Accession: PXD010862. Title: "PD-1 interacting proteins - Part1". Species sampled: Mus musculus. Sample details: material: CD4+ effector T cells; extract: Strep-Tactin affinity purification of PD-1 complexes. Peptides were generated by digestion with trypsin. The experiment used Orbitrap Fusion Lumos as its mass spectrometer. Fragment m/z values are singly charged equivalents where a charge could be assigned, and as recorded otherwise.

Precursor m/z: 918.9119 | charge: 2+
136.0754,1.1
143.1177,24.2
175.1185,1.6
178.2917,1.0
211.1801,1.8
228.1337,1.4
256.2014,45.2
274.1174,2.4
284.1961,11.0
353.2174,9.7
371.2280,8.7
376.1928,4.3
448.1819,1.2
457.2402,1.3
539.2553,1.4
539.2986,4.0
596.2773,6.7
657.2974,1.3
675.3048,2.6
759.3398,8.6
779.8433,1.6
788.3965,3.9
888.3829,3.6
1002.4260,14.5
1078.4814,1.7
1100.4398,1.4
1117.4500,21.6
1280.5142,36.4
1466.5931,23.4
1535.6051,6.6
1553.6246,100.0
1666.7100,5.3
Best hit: (cam)-LISWYDNEYGYSNR
P(correct): 80%
Also possible: none of these, 20%
Measured neutral mass: 1835.809 Da
Ion assignments:
- 136.0754: immonium Y
- 143.1177: a1
- 175.1185: y1
- 256.2014: a2
- 274.1174: internal SW
- 284.1961: b2
- 353.2174: b3-H2O
- 371.2280: b3
- 376.1928: y3
- 539.2553: y4
- 539.2986: b4-H2O
- 596.2773: y5
- 759.3398: y6
- 888.3829: y7
- 1002.4260: y8
- 1078.4814: b8
- 1117.4500: y9
- 1280.5142: y10
- 1466.5931: y11
- 1535.6051: y12-H2O
- 1553.6246: y12
- 1666.7100: y13